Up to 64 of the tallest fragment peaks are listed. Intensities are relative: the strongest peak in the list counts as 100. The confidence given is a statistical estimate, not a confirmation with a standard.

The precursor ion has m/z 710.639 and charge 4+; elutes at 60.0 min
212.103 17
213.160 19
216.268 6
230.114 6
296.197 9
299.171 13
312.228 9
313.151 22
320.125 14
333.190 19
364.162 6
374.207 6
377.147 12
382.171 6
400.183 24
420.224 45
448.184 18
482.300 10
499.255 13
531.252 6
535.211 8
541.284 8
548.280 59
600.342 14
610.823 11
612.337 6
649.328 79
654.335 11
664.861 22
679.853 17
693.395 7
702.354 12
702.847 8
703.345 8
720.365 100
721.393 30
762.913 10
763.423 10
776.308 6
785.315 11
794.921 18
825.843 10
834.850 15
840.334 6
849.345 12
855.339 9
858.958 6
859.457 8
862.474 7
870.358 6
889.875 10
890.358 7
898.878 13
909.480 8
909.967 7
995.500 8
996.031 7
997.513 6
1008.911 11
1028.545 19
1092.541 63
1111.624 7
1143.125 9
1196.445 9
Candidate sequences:
  ANIAGKPVVTATQM(ox)LESMIKNPRPTR: highly likely
Mods: oxidation on M14
Molecular formula: C121H211N37O37S2
Explained intensity: 15%
Cleavages seen: 9 of 25
Protein's organism: Ectocarpus siliculosus
Order not fixed by the main ion series: A1-I3, A4-K6, P7-V9, T10-A11, S17-R26
Annotation: 299.171 b3, 482.300 y8-H2O^2+, 600.342 y10^2+, 664.861 y11^2+, 721.393 y12^2+, 794.921 y13^2+, 858.958 y14^2+, 859.457 y14^2+ isotope, 909.480 y15^2+, 995.500 y17^2+, 1143.125 y20^2+

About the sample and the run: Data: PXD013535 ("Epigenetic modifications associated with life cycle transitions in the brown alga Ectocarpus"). Source organism: Ectocarpus siliculosus. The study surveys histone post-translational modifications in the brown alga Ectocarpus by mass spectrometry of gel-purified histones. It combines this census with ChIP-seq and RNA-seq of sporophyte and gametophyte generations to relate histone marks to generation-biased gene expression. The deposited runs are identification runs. Recorded for this sample: strain: Ec32; material: histones from isolated nuclei; extract: acid-extracted histones, SDS-PAGE gel band, protease digest. The protease used was trypsin. Data were collected with HCD fragmentation on Q Exactive HF-X.